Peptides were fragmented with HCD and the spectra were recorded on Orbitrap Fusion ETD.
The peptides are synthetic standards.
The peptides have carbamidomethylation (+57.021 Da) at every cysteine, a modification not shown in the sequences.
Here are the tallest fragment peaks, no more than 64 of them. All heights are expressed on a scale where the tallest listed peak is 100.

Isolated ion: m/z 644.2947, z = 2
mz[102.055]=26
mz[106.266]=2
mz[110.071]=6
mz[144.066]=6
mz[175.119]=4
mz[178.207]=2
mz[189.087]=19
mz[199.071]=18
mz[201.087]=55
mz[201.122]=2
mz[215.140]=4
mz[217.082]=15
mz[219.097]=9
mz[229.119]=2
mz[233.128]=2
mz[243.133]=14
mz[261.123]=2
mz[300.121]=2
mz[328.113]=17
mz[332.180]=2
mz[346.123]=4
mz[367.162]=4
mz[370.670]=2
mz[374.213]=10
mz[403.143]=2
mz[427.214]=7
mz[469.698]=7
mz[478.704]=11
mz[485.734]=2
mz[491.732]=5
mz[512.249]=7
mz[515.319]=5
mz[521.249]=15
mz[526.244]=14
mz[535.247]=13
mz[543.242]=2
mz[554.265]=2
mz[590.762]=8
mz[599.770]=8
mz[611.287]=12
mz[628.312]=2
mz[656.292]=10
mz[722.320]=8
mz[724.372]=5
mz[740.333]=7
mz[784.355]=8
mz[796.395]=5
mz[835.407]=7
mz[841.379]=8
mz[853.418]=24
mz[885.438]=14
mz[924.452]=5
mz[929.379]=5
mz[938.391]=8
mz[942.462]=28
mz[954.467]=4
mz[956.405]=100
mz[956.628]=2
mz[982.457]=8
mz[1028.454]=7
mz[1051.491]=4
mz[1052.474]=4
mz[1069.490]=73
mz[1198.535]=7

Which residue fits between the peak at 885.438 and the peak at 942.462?
The gap comes to 57.024. The residue that fits is glycine (G), residue mass 57.021.

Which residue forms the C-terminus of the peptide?
Alanine (A).

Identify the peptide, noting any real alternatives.
DTEGPRQGDLEA
Confidence: very high, 99%

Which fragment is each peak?
b9: 956.405
b10: 1069.490
y2-H2O: 201.087
y9: 942.462
Imm-E: 102.055
a2: 189.087
b2-H2O: 199.071
b3-H2O: 328.113
b2: 217.082
y8: 885.438
internal LE: 243.133
b10-H2O 2+: 526.244
b10 2+: 535.247
b9 2+: 478.704
b6: 656.292
y2: 219.097
b8: 841.379
b11 2+: 599.770
b7: 784.355
b9-H2O: 938.391
b11-H2O 2+: 590.762
b9-H2O 2+: 469.698
b11: 1198.535
y9-H2O: 924.452
b3: 346.123
b10-NH3: 1052.474
internal LE-CO: 215.140
b4: 403.143
internal PRQGD: 554.265
internal DL-CO: 201.122
a6: 628.312
internal DL: 229.119
y3: 332.180